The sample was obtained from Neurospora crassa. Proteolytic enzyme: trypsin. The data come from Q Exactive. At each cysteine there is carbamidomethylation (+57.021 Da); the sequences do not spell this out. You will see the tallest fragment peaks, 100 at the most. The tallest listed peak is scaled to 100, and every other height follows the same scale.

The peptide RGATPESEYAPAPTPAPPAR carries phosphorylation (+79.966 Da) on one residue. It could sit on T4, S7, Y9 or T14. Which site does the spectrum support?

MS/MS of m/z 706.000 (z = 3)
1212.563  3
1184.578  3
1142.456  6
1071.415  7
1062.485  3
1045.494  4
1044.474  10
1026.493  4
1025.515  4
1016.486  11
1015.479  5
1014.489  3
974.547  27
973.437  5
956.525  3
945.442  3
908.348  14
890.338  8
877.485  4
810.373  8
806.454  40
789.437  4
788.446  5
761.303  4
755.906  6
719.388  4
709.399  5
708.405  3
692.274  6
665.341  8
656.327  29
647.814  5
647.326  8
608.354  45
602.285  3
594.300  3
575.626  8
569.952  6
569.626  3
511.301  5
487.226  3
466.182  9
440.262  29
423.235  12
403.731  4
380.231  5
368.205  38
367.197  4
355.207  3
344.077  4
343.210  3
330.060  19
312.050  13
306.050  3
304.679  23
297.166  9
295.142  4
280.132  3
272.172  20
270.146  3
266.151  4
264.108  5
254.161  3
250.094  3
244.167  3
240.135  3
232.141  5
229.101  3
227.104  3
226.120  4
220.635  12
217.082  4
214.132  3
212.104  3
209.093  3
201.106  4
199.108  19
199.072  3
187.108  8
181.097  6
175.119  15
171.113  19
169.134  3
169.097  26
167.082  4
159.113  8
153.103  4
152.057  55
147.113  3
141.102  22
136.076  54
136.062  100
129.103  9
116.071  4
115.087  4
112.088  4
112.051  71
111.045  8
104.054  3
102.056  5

On the basis of b4+ at 466.182 and b6+ at 692.274, the site that fits is T4, not S7. Placement on T4 fits b4+ at 466.182, b6+ at 692.274 and b8+ at 908.348; placement on Y9 does not. The evidence from y8+ at 806.454, b8+ at 908.348 and y10+ at 974.547 fits T4 and not T14. Site: T4. Peptide: RGAT[+79.9663]PESEYAPAPTPAPPAR.

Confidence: 0.98
Peaks accounted for: 175.119 -> y1+, 343.210 -> y3+, 440.262 -> y4+, 220.635 -> y4++, 511.301 -> y5+, 608.354 -> y6+, 304.679 -> y6++, 709.399 -> y7+, 355.207 -> y7++, 806.454 -> y8+, 403.731 -> y8++, 877.485 -> y9+, 974.547 -> y10+, 214.132 -> b2+, 466.182 -> b4+, 692.274 -> b6+, 908.348 -> b8+, 1071.415 -> b9+, 1142.456 -> b10+, 423.235 -> y4-NH3+, 788.446 -> y8-H2O+, 789.437 -> y8-NH3+, 956.525 -> y10-H2O+, 368.205 -> b4-H3PO4+, 594.300 -> b6-H3PO4+, 761.303 -> b7-H2O+, 810.373 -> b8-H3PO4+, 890.338 -> b8-H2O+, 973.437 -> b9-H3PO4+, 487.226 -> b9-H3PO4++, 1044.474 -> b10-H3PO4+, 1212.563 -> b12-H3PO4+, 240.135 -> int(APA), 266.151 -> int(PAP), 270.146 -> int(APT), 367.197 -> int(PAPT), 102.056 -> imm(E), 112.088 -> imm(R-NH3), 136.076 -> imm(Y)